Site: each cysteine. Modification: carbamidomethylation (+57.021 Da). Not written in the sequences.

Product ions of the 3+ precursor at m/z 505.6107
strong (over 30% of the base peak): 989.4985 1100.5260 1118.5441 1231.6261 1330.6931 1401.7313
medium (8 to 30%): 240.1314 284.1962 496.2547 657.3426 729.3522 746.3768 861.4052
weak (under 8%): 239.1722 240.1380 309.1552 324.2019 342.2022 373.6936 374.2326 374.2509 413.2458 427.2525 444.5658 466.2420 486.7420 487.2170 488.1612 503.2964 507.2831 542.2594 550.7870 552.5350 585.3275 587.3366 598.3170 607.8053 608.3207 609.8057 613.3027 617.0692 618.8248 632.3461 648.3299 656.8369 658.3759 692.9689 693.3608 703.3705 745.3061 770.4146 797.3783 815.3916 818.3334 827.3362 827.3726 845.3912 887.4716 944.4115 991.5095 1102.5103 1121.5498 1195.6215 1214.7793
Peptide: IAVIEKDNEEAKR
Assignment confidence: 0.99
Calculated monoisotopic mass: 1513.8100 Da; Error: +0.2 ppm; Intensity explained: 76%; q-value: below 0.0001; Species: Flavobacterium johnsoniae; Observed mass: 1513.810 Da; Order not shown by the fragments: N8-E9, A11-R13
Labelled peaks:
mz,ion
284.1962,b3
342.2022,internal VIE
373.6936,y6(2+)
374.2509,y3
486.7420,y8-NH3(2+)
487.2170,internal EKDN
488.1612,internal DNEE
503.2964,y4
607.8053,y10-NH3(2+)
657.3426,y11-NH3(2+)
729.3522,y6-NH3
746.3768,y6
861.4052,y7
989.4985,y8
1100.5260,y9-H2O
1118.5441,y9
1231.6261,y10
1330.6931,y11
1401.7313,y12

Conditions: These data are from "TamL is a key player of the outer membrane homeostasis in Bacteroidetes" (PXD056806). Sample species: Flavobacterium johnsoniae. Experimental condition: medium: CYE medium. Enzyme used for proteolysis: trypsin. The data come from timsTOF Pro.